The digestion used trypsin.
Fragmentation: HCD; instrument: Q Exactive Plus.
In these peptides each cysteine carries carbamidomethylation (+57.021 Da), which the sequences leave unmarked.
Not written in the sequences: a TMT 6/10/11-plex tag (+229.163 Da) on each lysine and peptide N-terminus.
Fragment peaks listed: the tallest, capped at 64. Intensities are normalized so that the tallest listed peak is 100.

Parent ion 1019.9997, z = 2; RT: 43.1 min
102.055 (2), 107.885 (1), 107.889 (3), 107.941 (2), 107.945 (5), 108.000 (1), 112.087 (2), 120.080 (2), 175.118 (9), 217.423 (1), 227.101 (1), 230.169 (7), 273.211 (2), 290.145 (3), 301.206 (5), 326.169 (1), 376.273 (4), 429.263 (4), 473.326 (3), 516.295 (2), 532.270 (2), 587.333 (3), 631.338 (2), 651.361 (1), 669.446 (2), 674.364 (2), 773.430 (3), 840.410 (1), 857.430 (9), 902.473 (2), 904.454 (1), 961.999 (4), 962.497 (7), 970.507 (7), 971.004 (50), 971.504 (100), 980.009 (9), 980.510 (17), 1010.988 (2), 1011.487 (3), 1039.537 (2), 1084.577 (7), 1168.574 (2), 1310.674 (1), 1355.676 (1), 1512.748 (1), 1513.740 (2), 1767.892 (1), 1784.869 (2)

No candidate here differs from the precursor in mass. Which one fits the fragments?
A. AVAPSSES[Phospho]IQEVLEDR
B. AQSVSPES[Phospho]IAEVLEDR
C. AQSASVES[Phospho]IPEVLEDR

Candidate C.

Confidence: firm
Identified fragments: 102.055 -> imm E; 112.087 -> imm R-NH3; 175.118 -> y1; 227.101 -> internal PE; 230.169 -> cleaved tag; 273.211 -> a1; 290.145 -> y2; 301.206 -> b1; 326.169 -> internal PEV; 429.263 -> b2; 516.295 -> b3; 532.270 -> y4; 587.333 -> b4; 631.338 -> y5; 674.364 -> b5; 773.430 -> b6; 840.410 -> y7-NH3; 857.430 -> y7; 902.473 -> b7; 970.507 -> y8; 971.004 -> parent-H3PO4 2+; 971.504 -> parent-H3PO4 2+ 13C; 1010.988 -> parent-H2O 2+; 1011.487 -> parent-NH3 2+; 1039.537 -> y9-H3PO4; 1084.577 -> b9-H3PO4; 1168.574 -> y10-H3PO4; 1310.674 -> b11-H3PO4; 1512.748 -> y14-H3PO4; 1513.740 -> y14-H3PO4 13C